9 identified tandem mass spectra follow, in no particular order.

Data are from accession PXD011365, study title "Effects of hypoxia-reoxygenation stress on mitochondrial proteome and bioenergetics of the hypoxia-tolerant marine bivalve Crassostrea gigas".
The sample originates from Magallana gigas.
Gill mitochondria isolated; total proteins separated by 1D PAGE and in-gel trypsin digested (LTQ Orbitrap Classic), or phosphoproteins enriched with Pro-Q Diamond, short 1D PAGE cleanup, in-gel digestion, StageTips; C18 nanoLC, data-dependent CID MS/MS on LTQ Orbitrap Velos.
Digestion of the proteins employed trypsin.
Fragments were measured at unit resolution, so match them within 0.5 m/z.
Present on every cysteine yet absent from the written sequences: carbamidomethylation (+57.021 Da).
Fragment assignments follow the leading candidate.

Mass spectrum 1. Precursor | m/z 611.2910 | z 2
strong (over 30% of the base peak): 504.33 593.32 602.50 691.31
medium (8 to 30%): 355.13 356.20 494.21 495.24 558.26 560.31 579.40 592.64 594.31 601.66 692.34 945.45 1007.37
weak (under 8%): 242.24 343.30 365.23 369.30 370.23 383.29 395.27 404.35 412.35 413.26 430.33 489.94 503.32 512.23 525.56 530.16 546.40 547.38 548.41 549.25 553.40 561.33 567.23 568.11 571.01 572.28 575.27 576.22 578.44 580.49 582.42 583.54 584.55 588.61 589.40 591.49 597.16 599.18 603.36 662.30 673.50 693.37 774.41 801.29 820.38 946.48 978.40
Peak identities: 404.35: y_4 | 503.32: y_5 | 560.31: y_6 | 673.50: y_7 | 774.41: y_8 | 945.45: y_10 | 662.30: b_6 | 801.29: b_8-17 | 602.50: p-18^2+ | 561.33: y_6 isotope | 946.48: y_10 isotope
Match: M(+15.99)EGNTLGVDAAK
Probability: 90%

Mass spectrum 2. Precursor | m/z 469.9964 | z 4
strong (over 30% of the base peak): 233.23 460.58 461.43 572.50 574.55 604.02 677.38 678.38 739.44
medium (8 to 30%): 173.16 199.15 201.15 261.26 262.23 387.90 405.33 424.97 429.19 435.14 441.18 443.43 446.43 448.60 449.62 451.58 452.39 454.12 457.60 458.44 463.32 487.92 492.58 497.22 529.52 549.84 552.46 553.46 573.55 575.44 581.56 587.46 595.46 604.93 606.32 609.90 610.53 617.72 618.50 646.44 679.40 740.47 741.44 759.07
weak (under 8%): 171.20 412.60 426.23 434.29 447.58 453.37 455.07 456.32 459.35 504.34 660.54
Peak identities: 460.58: y_4 | 646.44: y_6 | 452.39: y_8^2+ | 609.90: y_11^2+ | 660.54: y_12^2+ | 429.19: b_3 | 487.92: b_8^2+ | 759.07: b_13^2+ | 387.90: b_6^2+ or y_7^2+ | 552.46: y_10^2+ or b_9^2+
Match: YKHETDSIEKADVITK
Probability: 99%

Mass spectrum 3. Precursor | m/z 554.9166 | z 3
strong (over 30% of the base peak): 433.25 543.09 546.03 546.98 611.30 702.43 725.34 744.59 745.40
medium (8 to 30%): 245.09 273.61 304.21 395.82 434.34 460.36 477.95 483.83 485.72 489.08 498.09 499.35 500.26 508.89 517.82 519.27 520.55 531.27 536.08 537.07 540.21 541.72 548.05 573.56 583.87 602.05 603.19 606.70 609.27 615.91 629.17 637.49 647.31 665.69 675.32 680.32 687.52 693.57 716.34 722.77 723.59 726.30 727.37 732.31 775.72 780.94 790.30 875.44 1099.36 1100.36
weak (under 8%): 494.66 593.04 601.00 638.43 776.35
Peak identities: 304.21: y_2 | 433.25: y_3 | 675.32: y_5 | 790.30: y_6 | 395.82: y_6^2+ | 460.36: y_7^2+ | 517.82: y_8^2+ | 494.66: b_8^2+ | 615.91: b_10^2+ | 680.32: b_11^2+ | 611.30: b_5-18 | 485.72: b_8-18^2+ | 434.34: y_3 isotope
Match: EKEELDEDELEER
Probability: 99%

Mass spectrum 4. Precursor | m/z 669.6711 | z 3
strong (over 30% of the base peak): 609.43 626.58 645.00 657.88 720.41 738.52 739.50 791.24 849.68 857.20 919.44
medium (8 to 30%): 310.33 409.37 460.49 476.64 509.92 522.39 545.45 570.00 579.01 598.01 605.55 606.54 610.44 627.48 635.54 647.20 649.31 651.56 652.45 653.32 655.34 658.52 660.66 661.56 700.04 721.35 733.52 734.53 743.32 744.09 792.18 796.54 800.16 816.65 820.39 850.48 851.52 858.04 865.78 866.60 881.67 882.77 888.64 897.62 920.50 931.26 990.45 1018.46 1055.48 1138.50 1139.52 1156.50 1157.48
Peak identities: 310.33: y_2 | 409.37: y_3 | 522.39: y_4 | 609.43: y_5 | 738.52: y_6 | 851.52: y_7 | 476.64: y_8^2+ | 658.52: y_11^2+ | 865.78: y_15^2+ | 1055.48: b_9 | 1156.50: b_10 | 579.01: b_10^2+ | 635.54: b_11^2+ | 700.04: b_12^2+ | 743.32: b_13^2+ | 800.16: b_14^2+ | 849.68: b_15^2+ | 931.26: b_16^2+ | 626.58: b_11-18^2+ | 734.53: b_13-18^2+ | 610.44: y_5 isotope | 739.50: y_6 isotope | 1157.48: b_10 isotope
Match: LYGTEQSFETIESLVYK
Probability: 99%

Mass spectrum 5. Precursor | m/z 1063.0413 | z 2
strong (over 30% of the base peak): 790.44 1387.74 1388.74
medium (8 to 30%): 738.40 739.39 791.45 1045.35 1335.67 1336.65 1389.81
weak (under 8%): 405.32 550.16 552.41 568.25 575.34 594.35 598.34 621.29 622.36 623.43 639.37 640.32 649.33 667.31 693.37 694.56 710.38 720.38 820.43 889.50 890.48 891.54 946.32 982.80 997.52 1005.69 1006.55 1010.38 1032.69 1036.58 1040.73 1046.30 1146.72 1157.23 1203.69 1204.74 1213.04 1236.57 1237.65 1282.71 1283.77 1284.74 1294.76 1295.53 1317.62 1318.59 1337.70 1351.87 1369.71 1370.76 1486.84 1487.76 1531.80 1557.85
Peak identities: 594.35: y_4 | 693.37: y_5 | 790.44: y_6 | 889.50: y_7 | 1146.72: y_10 | 1203.69: y_11 | 1387.74: y_13 | 1486.84: y_14 | 1557.85: y_15 | 568.25: b_5 | 639.37: b_6 | 738.40: b_7 | 1236.57: b_13 | 1335.67: b_14 | 1531.80: b_16 | 1369.71: y_13-18 | 550.16: b_5-18 | 621.29: b_6-18 | 720.38: b_7-18 | 1317.62: b_14-18 | 710.38: a_7 | 640.32: b_6 isotope | 739.39: b_7 isotope | 791.45: y_6 isotope | 890.48: y_7 isotope | 1204.74: y_11 isotope | 1237.65: b_13 isotope | 1318.59: b_14-18 isotope | 1336.65: b_14 isotope | 1388.74: y_13 isotope | 1487.76: y_14 isotope
Match: YAFADAVPSGTGVVPVWNFK
Probability: 99%

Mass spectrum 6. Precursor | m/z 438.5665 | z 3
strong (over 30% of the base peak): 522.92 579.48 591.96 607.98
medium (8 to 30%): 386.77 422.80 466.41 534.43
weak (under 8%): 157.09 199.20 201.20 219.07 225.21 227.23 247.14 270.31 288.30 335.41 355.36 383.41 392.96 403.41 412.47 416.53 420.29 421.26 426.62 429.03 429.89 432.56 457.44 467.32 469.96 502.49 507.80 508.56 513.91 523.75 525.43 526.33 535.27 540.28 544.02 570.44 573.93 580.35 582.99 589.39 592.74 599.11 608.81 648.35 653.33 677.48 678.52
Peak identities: 288.30: y_2 | 392.96: y_6^2+ | 466.41: y_7^2+ | 522.92: y_8^2+ | 579.48: y_9^2+ | 386.77: y_9^3+ | 607.98: y_10^2+
Match: VGIIFDHDELR
Probability: 99%

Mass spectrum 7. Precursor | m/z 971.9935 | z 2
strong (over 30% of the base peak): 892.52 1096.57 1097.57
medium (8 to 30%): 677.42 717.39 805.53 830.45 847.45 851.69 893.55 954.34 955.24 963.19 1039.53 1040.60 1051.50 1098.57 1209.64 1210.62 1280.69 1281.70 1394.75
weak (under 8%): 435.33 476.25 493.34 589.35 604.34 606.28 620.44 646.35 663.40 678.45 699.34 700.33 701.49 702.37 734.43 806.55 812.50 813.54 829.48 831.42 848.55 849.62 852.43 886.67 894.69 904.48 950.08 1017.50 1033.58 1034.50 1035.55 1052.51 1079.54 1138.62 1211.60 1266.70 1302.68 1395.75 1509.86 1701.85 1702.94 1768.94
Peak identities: 435.33: y_3 | 620.44: y_5 | 677.42: y_6 | 805.53: y_7 | 892.52: y_8 | 1039.53: y_9 | 1096.57: y_10 | 1209.64: y_11 | 1280.69: y_12 | 1394.75: y_13 | 1701.85: y_16 | 851.69: y_16^2+ | 663.40: b_6 | 734.43: b_7 | 847.45: b_8 | 904.48: b_9 | 1051.50: b_10 | 1138.62: b_11 | 1266.70: b_12 | 1768.94: b_17 | 1079.54: y_10-17 | 646.35: b_6-17 | 717.39: b_7-17 | 829.48: b_8-18 | 830.45: b_8-17 | 1033.58: b_10-18 | 1034.50: b_10-17 | 963.19: p-18^2+ | 678.45: y_6 isotope | 806.55: y_7 isotope | 831.42: b_8-17 isotope | 848.55: b_8 isotope | 893.55: y_8 isotope | 1035.55: b_10-17 isotope | 1040.60: y_9 isotope | 1052.51: b_10 isotope | 1097.57: y_10 isotope | 1210.62: y_11 isotope | 1281.70: y_12 isotope | 1395.75: y_13 isotope | 1702.94: y_16 isotope
Match: LQSGYNAIGFSQGGQFLR
Probability: 99%

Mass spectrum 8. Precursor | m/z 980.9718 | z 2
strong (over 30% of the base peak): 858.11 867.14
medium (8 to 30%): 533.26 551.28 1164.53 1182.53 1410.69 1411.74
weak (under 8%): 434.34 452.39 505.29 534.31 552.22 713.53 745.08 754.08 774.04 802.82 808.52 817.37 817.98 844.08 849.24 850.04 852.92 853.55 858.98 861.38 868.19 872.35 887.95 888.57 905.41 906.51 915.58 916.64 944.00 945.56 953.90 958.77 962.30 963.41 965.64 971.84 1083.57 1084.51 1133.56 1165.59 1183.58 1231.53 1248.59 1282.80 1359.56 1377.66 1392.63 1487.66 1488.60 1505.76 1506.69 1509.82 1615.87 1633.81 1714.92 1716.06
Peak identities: 1410.69: y_13 | 887.95: y_16^2+ | 916.64: y_17^2+ | 452.39: b_4 | 551.28: b_5 | 1248.59: b_12 | 817.37: b_15^2+ | 867.14: b_16^2+ | 1182.53: y_10-17 | 434.34: b_4-18 | 533.26: b_5-18 | 1487.66: b_14-18 | 858.11: b_16-18^2+ | 552.22: b_5 isotope | 1183.58: y_10-17 isotope | 1411.74: y_13 isotope
Match: EGHQVPGGENQDEQKVPL
Probability: 99%

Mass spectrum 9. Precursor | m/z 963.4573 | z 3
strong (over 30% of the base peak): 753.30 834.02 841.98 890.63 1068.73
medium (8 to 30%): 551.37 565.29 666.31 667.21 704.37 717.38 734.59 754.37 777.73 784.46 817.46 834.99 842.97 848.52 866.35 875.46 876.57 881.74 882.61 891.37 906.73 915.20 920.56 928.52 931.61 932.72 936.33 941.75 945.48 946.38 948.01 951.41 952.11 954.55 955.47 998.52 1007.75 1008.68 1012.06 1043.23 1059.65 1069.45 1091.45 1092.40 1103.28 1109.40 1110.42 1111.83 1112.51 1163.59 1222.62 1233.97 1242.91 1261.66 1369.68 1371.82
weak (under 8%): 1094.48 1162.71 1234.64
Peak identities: 565.29: y_4 | 666.31: y_5 | 753.30: y_6 | 866.35: y_7 | 1109.40: y_9 | 1222.62: y_10 | 1007.75: y_17^2+ | 1043.23: y_18^2+ | 1163.59: y_20^2+ | 875.46: b_9 | 784.46: b_15^2+ | 834.02: b_16^2+ | 890.63: b_17^2+ | 948.01: b_18^2+ | 1012.06: b_19^2+ | 1068.73: b_20^2+ | 1112.51: b_21^2+ | 1162.71: b_22^2+ | 1371.82: b_25^2+ | 1091.45: y_9-18 | 954.55: b_10-18 | 1059.65: b_20-18^2+ | 754.37: y_6 isotope | 876.57: b_9 isotope | 1110.42: y_9 isotope
Match: GHVPTAQIAPTSDEYVLDQLSTCEEK
Probability: 99%